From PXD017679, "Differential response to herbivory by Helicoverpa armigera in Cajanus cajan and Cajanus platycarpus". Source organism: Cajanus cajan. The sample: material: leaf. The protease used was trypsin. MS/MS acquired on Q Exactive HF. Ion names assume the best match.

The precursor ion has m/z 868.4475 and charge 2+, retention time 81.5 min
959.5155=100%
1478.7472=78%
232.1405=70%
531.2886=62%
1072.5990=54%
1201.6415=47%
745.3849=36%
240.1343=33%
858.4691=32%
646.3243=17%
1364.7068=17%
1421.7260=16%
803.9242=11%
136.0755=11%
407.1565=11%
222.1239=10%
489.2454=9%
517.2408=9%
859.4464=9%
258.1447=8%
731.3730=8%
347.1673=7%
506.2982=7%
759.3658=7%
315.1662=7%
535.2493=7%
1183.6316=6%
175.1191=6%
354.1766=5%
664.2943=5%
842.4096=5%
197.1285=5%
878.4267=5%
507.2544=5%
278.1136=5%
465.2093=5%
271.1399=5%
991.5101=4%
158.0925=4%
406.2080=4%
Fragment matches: 175.1191 -> y1 | 232.1405 -> y2 | 347.1673 -> y3 | 531.2886 -> y5 | 745.3849 -> y7 | 858.4691 -> y8 | 959.5155 -> y9 | 1072.5990 -> y10 | 1201.6415 -> y11 | 1364.7068 -> y12 | 1421.7260 -> y13 | 1478.7472 -> y14 | 803.9242 -> y15^2 | 258.1447 -> b2 | 315.1662 -> b3 | 535.2493 -> b5 | 664.2943 -> b6 | 878.4267 -> b8 | 991.5101 -> b9 | 158.0925 -> y1-NH3 | 1183.6316 -> y11-H2O | 240.1343 -> b2-H2O | 354.1766 -> b4-H2O | 517.2408 -> b5-H2O | 759.3658 -> b7-H2O | 507.2544 -> a5 | 859.4464 -> precursor-H2O^2 | 278.1136 -> int. GGY | 406.2080 -> int. KGGY | 407.1565 -> int. GGYE | 136.0755 -> imm Y
Suggested sequence: EKGGYEITIVDALDGR
Estimated probability: 0.99
Modifications: none
Molecular formula: C75H122N20O27
Calculated mass: 1734.8788 Da
Precursor mass error: +0.9 ppm
Bonds covered: 13 of 15
Source protein: Cytochrome f (petA, A0A1D8DAS4)
Position in protein: 221-236
Species: Cajanus cajan
Order not fixed by the main ion series: V10-D11, A12-L13